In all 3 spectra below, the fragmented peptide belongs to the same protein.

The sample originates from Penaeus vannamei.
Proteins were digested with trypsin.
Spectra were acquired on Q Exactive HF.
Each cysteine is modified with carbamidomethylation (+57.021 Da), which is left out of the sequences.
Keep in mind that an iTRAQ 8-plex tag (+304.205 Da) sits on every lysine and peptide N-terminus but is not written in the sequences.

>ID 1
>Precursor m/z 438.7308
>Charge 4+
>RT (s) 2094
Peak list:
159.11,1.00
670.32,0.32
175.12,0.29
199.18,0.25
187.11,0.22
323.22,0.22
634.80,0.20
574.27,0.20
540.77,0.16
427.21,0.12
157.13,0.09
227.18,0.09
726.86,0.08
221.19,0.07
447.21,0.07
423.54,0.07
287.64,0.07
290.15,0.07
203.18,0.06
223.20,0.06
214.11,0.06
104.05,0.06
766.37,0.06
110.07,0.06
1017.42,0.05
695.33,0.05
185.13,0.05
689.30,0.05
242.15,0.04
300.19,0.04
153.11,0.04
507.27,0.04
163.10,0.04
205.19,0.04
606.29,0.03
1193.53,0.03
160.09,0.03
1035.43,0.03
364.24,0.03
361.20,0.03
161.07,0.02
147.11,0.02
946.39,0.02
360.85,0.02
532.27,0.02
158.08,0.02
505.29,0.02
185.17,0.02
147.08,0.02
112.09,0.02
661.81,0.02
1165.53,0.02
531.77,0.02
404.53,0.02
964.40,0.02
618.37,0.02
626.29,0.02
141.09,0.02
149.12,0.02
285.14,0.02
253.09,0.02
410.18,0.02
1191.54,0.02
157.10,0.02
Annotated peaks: 104.05 [M immonium], 110.07 [H immonium], 112.09 [R-NH3 immonium], 175.12 [y1], 214.11 [y3 2+], 242.15 [int(LAG)], 287.64 [y4 2+], 290.15 [y2], 410.18 [y3-NH3], 427.21 [y3], 574.27 [y4], 689.30 [y5], 946.39 [y8-H2O], 964.40 [y8], 1017.42 [y9-H2O], 1035.43 [y9]
Call: SVILAGMSDFHDR
Assignment confidence: 0.99

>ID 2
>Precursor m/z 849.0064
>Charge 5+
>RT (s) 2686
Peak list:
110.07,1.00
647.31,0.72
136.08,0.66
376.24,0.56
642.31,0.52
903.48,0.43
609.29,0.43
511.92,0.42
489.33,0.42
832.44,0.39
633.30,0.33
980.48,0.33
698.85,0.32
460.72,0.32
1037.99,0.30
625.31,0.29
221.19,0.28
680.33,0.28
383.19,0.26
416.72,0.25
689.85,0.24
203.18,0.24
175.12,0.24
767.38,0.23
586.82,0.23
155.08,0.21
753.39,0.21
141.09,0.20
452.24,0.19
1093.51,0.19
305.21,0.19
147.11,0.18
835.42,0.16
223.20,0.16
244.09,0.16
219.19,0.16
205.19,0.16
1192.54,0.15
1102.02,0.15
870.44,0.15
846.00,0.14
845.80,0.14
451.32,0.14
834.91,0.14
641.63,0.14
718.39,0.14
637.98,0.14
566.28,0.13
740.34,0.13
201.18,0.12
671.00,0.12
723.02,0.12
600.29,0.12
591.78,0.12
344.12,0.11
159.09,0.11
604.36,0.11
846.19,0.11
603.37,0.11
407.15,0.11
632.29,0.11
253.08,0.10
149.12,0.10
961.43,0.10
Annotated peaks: 110.07 [H immonium], 136.08 [Y immonium], 159.09 [W immonium], 175.12 [y1], 244.09 [int(EN)], 407.15 [int(YEN)], 460.72 [b5 2+], 511.92 [b10 3+], 566.28 [b11 3+], 586.82 [y6 2+], 591.78 [b7 2+], 609.29 [b12 3+], 625.31 [y4], 633.30 [b8-H2O 2+], 642.31 [b8 2+], 647.31 [b13 3+], 680.33 [b14 3+], 689.85 [b9-H2O 2+], 698.85 [b9 2+], 723.02 [b15 3+], 740.34 [y5], 753.39 [y9 2+], 767.38 [b10 2+], 834.91 [y10 2+], 835.42 [y10 2+ M+1], 870.44 [y11 2+], 980.48 [y13 2+], 1037.99 [y14 2+], 1093.51 [y15-NH3 2+], 1102.02 [y15 2+]
Call: NDRDDYVTIHYENVQDGYAYAFDKDTYWR
Assignment confidence: 0.99

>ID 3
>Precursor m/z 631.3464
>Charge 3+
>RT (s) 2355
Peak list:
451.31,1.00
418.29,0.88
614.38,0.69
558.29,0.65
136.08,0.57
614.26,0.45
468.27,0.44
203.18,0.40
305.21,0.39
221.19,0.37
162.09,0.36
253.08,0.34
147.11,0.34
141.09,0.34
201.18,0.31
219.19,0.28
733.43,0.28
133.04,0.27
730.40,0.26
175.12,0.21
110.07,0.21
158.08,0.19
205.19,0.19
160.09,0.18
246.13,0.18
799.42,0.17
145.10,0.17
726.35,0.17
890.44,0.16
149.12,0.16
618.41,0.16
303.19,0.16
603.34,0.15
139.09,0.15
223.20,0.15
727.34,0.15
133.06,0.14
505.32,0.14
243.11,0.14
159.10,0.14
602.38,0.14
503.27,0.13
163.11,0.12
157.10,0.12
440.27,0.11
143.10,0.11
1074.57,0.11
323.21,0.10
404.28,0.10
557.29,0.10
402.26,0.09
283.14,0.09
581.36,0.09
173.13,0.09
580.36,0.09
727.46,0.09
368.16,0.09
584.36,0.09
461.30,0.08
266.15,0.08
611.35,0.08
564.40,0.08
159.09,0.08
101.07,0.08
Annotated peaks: 133.04 [C(cam) immonium], 136.08 [Y immonium], 305.21 [whole tag], 418.29 [b1], 451.31 [y1], 505.32 [b2], 614.38 [y2], 618.41 [b3], 727.46 [y3], 733.43 [b4]
Call: LSLDTNGCIYK
Assignment confidence: 0.99

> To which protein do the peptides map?
Metalloendopeptidase (C7M84_020532, A0A3R7QAF3).

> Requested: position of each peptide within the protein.
SVILAGMSDFHDR (87-99), LSLDTNGCIYK (136-146), NDRDDYVTIHYENVQDGYAYAFDKDTYWR (166-194).

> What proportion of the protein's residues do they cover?
covered=53; length=261 residues; coverage=20%